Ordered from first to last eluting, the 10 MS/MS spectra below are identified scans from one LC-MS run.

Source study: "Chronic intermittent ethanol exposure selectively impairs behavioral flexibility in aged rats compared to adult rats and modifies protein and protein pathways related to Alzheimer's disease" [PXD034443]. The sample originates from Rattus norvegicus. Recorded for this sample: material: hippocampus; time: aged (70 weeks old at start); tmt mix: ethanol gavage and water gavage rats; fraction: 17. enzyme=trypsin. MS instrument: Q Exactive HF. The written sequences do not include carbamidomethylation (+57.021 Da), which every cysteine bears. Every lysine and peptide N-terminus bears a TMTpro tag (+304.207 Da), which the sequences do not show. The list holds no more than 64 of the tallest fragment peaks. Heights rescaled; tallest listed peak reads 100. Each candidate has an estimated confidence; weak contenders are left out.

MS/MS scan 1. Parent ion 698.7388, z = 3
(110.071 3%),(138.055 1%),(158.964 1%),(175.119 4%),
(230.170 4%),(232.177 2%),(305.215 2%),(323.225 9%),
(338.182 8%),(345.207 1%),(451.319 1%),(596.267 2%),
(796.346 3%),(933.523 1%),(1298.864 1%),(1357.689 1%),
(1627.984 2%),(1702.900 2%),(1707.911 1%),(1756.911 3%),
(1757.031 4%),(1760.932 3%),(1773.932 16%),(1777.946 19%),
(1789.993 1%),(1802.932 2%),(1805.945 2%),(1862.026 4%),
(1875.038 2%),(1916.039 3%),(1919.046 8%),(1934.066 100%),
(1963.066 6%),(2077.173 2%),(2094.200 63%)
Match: KKEAEEEYR, strong
Precursor mass error: +0.3 ppm; Bonds covered: 6 of 8; Protein: LUC7-like (Luc7l1, G3V9R0)
Fragment assignments: parent at 2094.200, y2 at 338.182, y1 at 175.119, b7 at 1757.031, y6 at 796.346, tag ion at 305.215, y4 at 596.267, b6 at 1627.984, y8 at 1357.689, b3 at 1298.864

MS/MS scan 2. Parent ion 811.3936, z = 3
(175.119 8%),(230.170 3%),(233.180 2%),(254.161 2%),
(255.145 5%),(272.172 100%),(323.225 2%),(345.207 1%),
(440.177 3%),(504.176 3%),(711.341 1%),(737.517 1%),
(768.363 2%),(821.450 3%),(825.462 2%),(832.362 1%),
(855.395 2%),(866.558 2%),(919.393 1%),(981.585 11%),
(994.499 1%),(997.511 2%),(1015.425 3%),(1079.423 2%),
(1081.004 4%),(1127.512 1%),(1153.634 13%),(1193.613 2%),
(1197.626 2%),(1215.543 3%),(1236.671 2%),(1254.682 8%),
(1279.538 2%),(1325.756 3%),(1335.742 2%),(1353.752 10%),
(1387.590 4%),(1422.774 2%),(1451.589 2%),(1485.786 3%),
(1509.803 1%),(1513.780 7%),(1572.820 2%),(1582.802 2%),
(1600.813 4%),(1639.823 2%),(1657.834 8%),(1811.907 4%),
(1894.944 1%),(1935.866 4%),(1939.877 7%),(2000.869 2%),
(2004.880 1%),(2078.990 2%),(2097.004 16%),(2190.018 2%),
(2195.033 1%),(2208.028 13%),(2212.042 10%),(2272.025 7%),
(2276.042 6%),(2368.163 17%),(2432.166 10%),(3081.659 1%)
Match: KEDGDTVCSGPGM[Oxidation]SDPR, very strong
Precursor mass error: -0.6 ppm; Bonds covered: 12 of 16; Protein: CLIP-associating protein 2 (Clasp2, Q99JD4)
Fragment assignments: y2 at 272.172, b15-CH4SO at 2097.004, b5 at 1153.634, b3 at 981.585, parent at 2432.166, b7 at 1353.752, b6 at 1254.682, y1 at 175.119, b10 at 1657.834, b8 at 1513.780, y2-NH3 at 255.145, b15 2+ at 1081.004, b9 at 1600.813, y14-CH4SO at 1387.590, b12 at 1811.907, a7 at 1325.756, y12-CH4SO at 1215.543, internal PGM[Oxidation]SD at 504.176, a8 at 1485.786, y10-CH4SO at 1015.425, b6-H2O at 1236.671, b7-H2O at 1335.742, y9-CH4SO at 855.395, b10-H2O at 1639.823, y2-H2O at 254.161, b9-H2O at 1582.802, y8-CH4SO at 768.363, y10 at 1079.423, y14 at 1451.589, a9 at 1572.820, y12 at 1279.538, b2 at 866.558, y9 at 919.393, y7-CH4SO at 711.341, b1 at 737.517, y8 at 832.362, b13-CH4SO at 1894.944

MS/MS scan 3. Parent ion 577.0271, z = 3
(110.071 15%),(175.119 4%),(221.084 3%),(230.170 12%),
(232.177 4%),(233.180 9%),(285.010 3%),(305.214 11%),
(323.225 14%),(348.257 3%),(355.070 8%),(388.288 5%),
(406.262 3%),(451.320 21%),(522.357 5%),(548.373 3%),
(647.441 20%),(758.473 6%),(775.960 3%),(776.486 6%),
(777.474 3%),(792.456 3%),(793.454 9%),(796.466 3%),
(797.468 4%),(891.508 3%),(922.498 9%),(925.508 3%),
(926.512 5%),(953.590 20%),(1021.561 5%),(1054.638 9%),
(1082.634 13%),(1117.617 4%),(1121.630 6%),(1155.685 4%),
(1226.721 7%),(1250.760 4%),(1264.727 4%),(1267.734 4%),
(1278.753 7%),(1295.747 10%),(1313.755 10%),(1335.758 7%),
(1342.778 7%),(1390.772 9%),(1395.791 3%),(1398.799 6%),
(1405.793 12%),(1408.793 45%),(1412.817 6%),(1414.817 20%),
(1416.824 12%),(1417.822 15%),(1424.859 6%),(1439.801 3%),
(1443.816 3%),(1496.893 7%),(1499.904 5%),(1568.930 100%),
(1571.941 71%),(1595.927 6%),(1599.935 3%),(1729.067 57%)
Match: TKDEPVK, strong
Precursor mass error: -0.5 ppm; Bonds covered: 5 of 6
Fragment assignments: parent at 1729.067, y1 at 451.320, y3 at 647.441, b3 at 953.590, b4 at 1082.634, tag ion at 305.214, a4 at 1054.638, b6 at 1278.753, y4 at 776.486, y4-H2O at 758.473, a6 at 1250.760, y5 at 891.508, b1 at 406.262

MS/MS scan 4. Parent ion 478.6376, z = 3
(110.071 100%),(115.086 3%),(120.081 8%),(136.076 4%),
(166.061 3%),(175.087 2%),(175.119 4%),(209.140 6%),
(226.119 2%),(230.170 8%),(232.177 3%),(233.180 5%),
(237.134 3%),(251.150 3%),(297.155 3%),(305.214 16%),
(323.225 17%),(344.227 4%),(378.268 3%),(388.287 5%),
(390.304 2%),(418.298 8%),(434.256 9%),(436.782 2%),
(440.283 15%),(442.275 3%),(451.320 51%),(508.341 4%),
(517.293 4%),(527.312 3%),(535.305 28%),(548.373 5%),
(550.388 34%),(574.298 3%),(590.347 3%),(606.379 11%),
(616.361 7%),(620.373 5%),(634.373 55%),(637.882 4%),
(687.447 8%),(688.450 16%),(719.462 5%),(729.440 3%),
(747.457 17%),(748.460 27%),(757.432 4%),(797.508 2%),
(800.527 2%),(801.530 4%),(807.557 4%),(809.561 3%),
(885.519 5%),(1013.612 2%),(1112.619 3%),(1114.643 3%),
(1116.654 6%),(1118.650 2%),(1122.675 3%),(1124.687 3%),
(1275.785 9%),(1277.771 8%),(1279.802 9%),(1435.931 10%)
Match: ETVIHVK, very strong
Precursor mass error: +0.7 ppm; Bonds covered: 6 of 6; Protein: Protein PALS1 (Pals1, B4F7E7)
Fragment assignments: immonium H at 110.071, b3 at 634.373, y1 at 451.320, y2 at 550.388, b2 at 535.305, b4 at 747.457, tag ion at 305.214, a3 at 606.379, b1 at 434.256, y3 at 687.447, b3-H2O at 616.361, internal HV-CO at 209.140, a4 at 719.462, b2-H2O at 517.293, y3 2+ at 344.227, internal IH at 251.150, internal HV at 237.134, b4-H2O at 729.440, y4 at 800.527

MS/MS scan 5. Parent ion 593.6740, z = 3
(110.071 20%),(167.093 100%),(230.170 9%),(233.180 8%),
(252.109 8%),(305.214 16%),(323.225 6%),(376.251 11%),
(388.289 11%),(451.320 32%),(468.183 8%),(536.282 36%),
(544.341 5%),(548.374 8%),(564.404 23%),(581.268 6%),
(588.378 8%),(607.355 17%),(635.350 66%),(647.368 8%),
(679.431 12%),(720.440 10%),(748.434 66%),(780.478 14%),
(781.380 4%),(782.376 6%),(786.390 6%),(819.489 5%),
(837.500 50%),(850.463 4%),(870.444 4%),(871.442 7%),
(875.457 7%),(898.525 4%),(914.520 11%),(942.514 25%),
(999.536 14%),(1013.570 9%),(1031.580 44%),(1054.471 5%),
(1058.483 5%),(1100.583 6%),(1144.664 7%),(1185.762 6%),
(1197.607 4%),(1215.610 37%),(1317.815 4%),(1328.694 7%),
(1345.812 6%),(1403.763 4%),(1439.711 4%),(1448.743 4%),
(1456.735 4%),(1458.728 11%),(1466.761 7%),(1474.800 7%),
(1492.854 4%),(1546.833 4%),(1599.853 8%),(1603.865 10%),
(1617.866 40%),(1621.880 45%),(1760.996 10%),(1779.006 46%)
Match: NLMAAHSADLK, strong
Precursor mass error: -0.2 ppm; Bonds covered: 4 of 10; Protein: Myelin transcription factor 1 (Myt1, A0ABK0LH20)
Fragment assignments: y5 at 837.500, parent at 1779.006, b9 at 1215.610, y1 at 451.320, b6 at 942.514, y2 at 564.404, immonium H at 110.071, tag ion at 305.214, y3 at 679.431, a6 at 914.520, b10 at 1328.694, b8 at 1100.583, y5-H2O at 819.489, b9-H2O at 1197.607

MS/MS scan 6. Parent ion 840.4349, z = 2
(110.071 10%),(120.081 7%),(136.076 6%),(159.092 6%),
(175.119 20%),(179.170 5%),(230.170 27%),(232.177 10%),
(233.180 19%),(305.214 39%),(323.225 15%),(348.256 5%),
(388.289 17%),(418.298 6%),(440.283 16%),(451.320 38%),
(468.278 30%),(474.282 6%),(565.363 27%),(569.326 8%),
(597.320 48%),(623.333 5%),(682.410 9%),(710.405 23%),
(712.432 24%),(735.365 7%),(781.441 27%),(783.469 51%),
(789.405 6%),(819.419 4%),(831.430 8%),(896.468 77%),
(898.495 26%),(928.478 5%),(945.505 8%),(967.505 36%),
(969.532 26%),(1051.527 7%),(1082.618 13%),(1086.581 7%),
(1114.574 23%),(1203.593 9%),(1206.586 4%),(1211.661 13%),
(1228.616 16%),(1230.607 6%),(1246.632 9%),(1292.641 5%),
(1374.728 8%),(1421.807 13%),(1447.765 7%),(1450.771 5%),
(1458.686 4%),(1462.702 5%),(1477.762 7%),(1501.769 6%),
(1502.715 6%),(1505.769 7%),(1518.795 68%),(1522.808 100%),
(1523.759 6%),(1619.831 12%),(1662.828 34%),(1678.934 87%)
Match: WEDRWEWLR, strong
Precursor mass error: +0.7 ppm; Bonds covered: 4 of 8; Protein: Spectrin beta chain (Sptbn1, A6JQC5)
Fragment assignments: tag ion at 305.214, y1 at 175.119, y6 at 945.505, parent-H2O 2+ at 831.430, b3 at 735.365, y3 at 474.282, immonium W at 159.092, y5 at 789.405, y6-NH3 at 928.478, b6 at 1206.586
Apparently also in the isolation window: YELADAFNK/2 at m/z 839.97, with y1 at 451.320, y2 at 565.363, b2 at 597.320, b3 at 710.405, y3 at 712.432, b4 at 781.441, y4 at 783.469, b5 at 896.468, y5 at 898.495, b6 at 967.505, y6 at 969.532, y7 at 1082.618, b7 at 1114.574, y8 at 1211.661, b8 at 1228.616

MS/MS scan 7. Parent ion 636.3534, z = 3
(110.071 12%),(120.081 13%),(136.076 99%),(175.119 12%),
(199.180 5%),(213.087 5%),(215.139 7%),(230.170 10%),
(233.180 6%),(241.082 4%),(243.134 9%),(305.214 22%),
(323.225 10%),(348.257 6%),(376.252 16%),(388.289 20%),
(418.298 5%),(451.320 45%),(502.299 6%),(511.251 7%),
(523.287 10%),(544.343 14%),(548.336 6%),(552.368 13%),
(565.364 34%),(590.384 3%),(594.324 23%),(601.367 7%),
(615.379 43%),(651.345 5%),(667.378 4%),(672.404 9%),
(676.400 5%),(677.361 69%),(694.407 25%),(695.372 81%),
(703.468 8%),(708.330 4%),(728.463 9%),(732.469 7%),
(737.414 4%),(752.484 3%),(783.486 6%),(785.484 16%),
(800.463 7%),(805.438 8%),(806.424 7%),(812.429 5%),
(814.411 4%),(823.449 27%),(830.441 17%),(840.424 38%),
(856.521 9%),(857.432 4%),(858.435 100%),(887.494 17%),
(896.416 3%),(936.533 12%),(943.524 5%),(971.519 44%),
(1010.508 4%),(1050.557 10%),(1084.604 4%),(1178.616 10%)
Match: SMATYLLEENK, very strong
Precursor mass error: +0.9 ppm; Bonds covered: 9 of 10; Protein: Dedicator of cytokinesis 11 (Dock11, A0A0G2JV16)
Fragment assignments: b5 at 858.435, immonium Y at 136.076, b4 at 695.372, b4-H2O at 677.361, y1 at 451.320, b6 at 971.519, b5-H2O at 840.424, y2 at 565.364, y4 at 823.449, y3 at 694.407, b3 at 594.324, tag ion at 305.214, a5 at 830.441, y5 at 936.533, b2 at 523.287, internal LE at 243.134, y4-H2O at 805.438, internal LE-CO at 215.139, y4-NH3 at 806.424, y2-NH3 at 548.336, y3-H2O at 676.400, a6 at 943.524, a4 at 667.378, b7 at 1084.604

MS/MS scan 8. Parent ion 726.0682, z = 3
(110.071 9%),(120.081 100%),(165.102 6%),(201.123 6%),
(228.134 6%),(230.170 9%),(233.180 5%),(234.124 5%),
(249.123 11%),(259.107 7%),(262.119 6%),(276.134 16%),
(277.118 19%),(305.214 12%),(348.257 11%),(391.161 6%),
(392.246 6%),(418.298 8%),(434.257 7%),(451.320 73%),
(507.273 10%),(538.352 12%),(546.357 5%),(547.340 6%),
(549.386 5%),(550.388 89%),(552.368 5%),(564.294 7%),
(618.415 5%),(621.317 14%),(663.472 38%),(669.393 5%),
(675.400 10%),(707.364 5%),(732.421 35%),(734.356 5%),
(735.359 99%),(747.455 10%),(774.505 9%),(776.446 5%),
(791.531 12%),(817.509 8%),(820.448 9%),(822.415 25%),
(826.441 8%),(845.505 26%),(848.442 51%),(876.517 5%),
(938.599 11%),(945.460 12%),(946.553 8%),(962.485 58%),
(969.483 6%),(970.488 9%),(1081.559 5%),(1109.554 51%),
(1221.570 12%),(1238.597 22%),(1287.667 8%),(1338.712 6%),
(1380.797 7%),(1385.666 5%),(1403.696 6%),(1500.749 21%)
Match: SDGGNLNFEFQIVK, very strong
Precursor mass error: +0.3 ppm; Bonds covered: 13 of 13; Protein: E3 SUMO-protein ligase RanBP2 (Ranbp2, A0A8I5YC36)
Fragment assignments: immonium F at 120.081, b5 at 735.359, y2 at 550.388, y1 at 451.320, b7 at 962.485, b6 at 848.442, b8 at 1109.554, y3 at 663.472, b9 at 1238.597, internal FE at 277.118, internal FQ at 276.134, b4 at 621.317, y4 at 791.531, b9-NH3 at 1221.570, tag ion at 305.214, b7-NH3 at 945.460, y5 at 938.599, internal FE-CO at 249.123, b2 at 507.273, a6 at 820.448, y4-NH3 at 774.505, b3 at 564.294, internal FE-H2O at 259.107, internal NL at 228.134, internal NFE at 391.161, internal NF at 262.119, b1 at 392.246, b10 at 1385.666, a5 at 707.364, internal NF-CO at 234.124, a8 at 1081.559

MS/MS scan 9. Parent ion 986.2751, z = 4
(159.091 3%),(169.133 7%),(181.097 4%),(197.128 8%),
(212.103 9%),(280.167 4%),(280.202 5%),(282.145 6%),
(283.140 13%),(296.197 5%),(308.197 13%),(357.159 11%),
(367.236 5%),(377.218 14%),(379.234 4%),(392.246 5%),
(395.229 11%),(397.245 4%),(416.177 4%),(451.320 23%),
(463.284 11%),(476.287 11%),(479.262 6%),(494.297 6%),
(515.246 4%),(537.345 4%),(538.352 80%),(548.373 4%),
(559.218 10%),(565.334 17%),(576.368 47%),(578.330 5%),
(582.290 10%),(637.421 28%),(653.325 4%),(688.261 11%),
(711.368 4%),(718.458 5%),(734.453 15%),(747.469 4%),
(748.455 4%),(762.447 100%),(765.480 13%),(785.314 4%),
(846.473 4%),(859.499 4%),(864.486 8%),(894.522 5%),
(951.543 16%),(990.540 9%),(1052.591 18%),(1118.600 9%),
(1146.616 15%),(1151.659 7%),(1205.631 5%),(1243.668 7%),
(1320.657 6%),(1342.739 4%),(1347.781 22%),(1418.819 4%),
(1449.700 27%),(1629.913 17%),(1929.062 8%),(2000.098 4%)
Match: SALWPMQSDEPPLSVAPTTPNAPVVTGEQVSK, very strong
Precursor mass error: -0.7 ppm; Bonds covered: 23 of 31
Fragment assignments: b4 at 762.447, y2 at 538.352, b3 at 576.368, y3 at 637.421, b10 at 1449.700, y1 at 451.320, y10 at 1347.781, y7 at 1052.591, y13 at 1629.913, internal PPLSVA at 565.334, y6 at 951.543, a4 at 734.453, internal PPL at 308.197, y4 at 765.480, internal PNA at 283.140, internal PPLS at 395.229, internal PMQSDE at 688.261, b2 at 463.284, internal PMQ at 357.159, internal PTTPNA at 582.290, internal PMQSD at 559.218, b6 at 990.540, internal PN at 212.103, b7 at 1118.600, y16 at 1929.062, internal PV at 197.128, y8 at 1151.659, internal PV-CO at 169.133, b9 at 1320.657, internal PNAPV at 479.262, internal PPLSV at 494.297, internal PVV at 296.197, y5 at 894.522, b1 at 392.246, internal APVV at 367.236, b8 at 1205.631, internal PNAPVV at 578.330, y17 at 2000.098, y4-H2O at 747.469, y4-NH3 at 748.455, a3 at 548.373, internal PLSV at 397.245, b5 at 859.499, internal TGEQ at 416.177, y11 at 1418.819, immonium W at 159.091

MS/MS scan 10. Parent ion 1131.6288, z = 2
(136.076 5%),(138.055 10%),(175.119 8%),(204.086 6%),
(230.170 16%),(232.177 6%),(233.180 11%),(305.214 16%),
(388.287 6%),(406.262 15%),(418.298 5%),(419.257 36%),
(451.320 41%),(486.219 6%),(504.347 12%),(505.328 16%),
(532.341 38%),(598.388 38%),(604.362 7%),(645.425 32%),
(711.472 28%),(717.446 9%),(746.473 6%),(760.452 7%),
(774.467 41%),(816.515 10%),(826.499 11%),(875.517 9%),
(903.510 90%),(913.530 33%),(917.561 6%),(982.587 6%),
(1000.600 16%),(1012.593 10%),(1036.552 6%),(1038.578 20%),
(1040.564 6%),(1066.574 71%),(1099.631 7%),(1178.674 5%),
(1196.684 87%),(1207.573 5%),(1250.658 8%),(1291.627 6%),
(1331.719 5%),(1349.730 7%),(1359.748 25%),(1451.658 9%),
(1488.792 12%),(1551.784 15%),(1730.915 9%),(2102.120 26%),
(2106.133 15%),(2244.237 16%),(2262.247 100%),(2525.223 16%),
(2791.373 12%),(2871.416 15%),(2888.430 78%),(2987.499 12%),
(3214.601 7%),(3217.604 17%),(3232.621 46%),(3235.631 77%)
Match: NILEEYPSVSDIFK, very strong
Precursor mass error: -0.4 ppm; Bonds covered: 13 of 13; Protein: Sacsin (Sacs, D4A1D3)
Fragment assignments: parent at 2262.247, b5 at 903.510, y8 at 1196.684, b6 at 1066.574, y1 at 451.320, b4 at 774.467, y2 at 598.388, b2 at 532.341, b1 at 419.257, y5 at 913.530, b3 at 645.425, y3 at 711.472, y9 at 1359.748, a6 at 1038.578, tag ion at 305.214, b11 at 1551.784, y10 at 1488.792, a2 at 504.347, y4 at 826.499, y6 at 1012.593, a5 at 875.517, y12 at 1730.915, b8 at 1250.658, b9 at 1349.730, y7 at 1099.631, internal PSVSD at 486.219, a4 at 746.473, b9-H2O at 1331.719, y8-H2O at 1178.674, immonium Y at 136.076